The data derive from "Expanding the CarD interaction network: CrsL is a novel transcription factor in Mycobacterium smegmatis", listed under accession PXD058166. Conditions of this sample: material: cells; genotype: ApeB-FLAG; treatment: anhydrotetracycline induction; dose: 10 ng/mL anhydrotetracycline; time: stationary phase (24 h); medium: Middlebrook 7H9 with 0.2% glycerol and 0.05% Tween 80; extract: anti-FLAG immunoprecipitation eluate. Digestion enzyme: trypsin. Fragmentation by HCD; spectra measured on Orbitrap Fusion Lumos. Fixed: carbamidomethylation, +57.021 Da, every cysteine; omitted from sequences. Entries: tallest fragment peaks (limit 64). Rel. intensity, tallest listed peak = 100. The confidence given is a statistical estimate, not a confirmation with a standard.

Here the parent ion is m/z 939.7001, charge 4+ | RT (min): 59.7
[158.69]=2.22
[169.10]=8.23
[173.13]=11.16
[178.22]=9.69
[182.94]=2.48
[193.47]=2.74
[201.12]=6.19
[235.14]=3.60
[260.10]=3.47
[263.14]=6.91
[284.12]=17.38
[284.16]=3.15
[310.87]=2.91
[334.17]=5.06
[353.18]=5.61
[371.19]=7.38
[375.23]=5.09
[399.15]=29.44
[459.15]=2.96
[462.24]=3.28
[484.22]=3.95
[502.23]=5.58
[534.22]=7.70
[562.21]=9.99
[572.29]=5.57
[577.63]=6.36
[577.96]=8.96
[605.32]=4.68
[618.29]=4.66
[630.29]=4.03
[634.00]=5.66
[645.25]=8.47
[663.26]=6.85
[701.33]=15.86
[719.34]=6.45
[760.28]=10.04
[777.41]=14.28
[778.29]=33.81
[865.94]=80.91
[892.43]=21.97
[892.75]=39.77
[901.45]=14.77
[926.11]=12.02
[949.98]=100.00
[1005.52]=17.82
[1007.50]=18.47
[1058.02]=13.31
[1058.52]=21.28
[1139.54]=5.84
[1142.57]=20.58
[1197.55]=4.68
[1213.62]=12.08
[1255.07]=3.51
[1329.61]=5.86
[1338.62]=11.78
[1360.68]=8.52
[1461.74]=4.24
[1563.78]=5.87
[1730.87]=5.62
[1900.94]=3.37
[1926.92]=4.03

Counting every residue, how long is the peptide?
The peptide is 35 residues long.

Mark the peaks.
m/z 375.23: y_3 +LSR
m/z 605.32: y_5 +TE
m/z 777.41: y_7 +AT
m/z 892.43: y_8 +D
m/z 1005.52: y_9 +L
m/z 1142.57: y_10 +H
m/z 1213.62: y_11 +A
m/z 1360.68: y_12 +F
m/z 1461.74: y_13 +T
m/z 1730.87: y_16 +PAT
m/z 865.94: y_16^2+
m/z 577.63: y_16^3+
m/z 901.45: y_17^2+ +A
m/z 949.98: y_18^2+ +P
m/z 1007.50: y_19^2+ +D
m/z 1058.02: y_20^2+ +T
m/z 1139.54: y_21^2+ +Y
m/z 1338.62: y_25^2+
m/z 892.75: y_25^3+
m/z 201.12: b_2 +SI
m/z 719.34: b_7
m/z 1329.61: y_25-18^2+
m/z 284.16: b_3-18
m/z 371.19: b_4-18
m/z 502.23: b_5-18
m/z 630.29: b_6-18
m/z 701.33: b_7-18
m/z 173.13: a_2
m/z 169.10: internal PA
m/z 235.14: internal VY-28
m/z 260.10: internal MQ
m/z 263.14: internal VY
m/z 284.12: internal PAD
m/z 334.17: internal AVY
m/z 399.15: internal PADD
m/z 462.24: internal QAVY
m/z 562.21: internal PADDY
m/z 663.26: internal PADDYT
m/z 577.96: y_16^3+ iso1
m/z 1058.52: y_20^2+ iso1

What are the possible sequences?
SITSMQAVYVPADDYTDPAPATTFAHLDATTELSR
Probability correct: 0.99